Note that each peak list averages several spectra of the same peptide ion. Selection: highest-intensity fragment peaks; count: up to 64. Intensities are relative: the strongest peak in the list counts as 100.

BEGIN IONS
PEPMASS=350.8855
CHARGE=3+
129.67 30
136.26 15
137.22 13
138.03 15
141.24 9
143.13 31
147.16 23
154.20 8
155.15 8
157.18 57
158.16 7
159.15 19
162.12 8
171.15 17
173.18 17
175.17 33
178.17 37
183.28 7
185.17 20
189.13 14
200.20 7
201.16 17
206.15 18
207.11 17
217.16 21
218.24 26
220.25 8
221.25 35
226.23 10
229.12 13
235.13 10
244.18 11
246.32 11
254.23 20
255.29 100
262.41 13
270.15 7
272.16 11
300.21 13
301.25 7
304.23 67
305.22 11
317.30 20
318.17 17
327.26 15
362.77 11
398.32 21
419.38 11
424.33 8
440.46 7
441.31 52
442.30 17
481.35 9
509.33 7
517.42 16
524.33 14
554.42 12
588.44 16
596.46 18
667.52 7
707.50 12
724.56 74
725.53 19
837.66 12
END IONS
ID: AAALGLRPGPK - very strong, 99%
Formula: C47H83N15O12 | Cleavages seen: 8 of 10 | Residues whose order the peaks leave open: P8-G9
Fragment annotation:
* 143.13 = b2
* 147.16 = y1
* 226.23 = y2-H2O
* 244.18 = y2
* 327.26 = b4 or b7 2+
* 362.77 = y7 2+
* 398.32 = y4
* 419.38 = y8 2+
* 554.42 = y5
* 667.52 = y6
* 724.56 = y7
* 725.53 = y7 isotope
* 837.66 = y8

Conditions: Sample: Zea mays. The data were collected using HCD fragmentation. Expect fragment mass errors of up to 0.5 m/z.